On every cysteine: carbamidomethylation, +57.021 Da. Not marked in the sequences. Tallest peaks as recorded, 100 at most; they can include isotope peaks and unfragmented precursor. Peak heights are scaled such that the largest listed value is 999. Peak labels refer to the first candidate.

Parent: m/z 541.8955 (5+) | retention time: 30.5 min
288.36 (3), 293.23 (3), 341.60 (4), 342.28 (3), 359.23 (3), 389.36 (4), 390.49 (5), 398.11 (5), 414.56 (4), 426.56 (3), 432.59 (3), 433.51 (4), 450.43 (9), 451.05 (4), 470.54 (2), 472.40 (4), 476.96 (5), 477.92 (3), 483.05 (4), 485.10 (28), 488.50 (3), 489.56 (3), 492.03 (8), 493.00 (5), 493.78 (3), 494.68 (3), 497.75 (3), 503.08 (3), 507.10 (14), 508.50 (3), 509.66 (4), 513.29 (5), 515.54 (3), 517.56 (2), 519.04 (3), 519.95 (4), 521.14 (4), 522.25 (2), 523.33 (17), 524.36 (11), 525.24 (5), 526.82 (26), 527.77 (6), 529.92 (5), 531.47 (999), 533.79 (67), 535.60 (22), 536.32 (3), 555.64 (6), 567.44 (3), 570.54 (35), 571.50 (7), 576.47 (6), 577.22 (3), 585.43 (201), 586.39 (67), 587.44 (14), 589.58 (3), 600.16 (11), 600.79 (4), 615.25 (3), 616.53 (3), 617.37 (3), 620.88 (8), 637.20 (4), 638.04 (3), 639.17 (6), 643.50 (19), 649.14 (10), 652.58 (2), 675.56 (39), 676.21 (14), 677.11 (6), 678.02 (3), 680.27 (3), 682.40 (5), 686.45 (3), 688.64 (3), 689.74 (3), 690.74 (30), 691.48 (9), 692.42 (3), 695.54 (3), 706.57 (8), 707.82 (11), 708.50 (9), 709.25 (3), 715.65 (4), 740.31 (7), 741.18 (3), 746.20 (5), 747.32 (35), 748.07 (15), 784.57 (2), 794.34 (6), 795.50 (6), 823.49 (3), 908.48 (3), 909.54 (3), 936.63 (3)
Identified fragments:
m/z 675.56: y18(3+)
m/z 585.43: b5
Candidate sequences:
- LLRSDPPEAHVTLHPRPEGDVTLR	low
Observed mass: 2704.441 Da

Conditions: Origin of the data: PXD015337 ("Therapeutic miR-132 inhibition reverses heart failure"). Material from Rattus norvegicus was analysed. Sample conditions: material: neonatal rat cardiomyocytes, membrane protein fraction. The peptides come from proteins digested with trypsin. Instrument of acquisition: Orbitrap Fusion Lumos. MS2 resolution: low (0.5 m/z tolerance).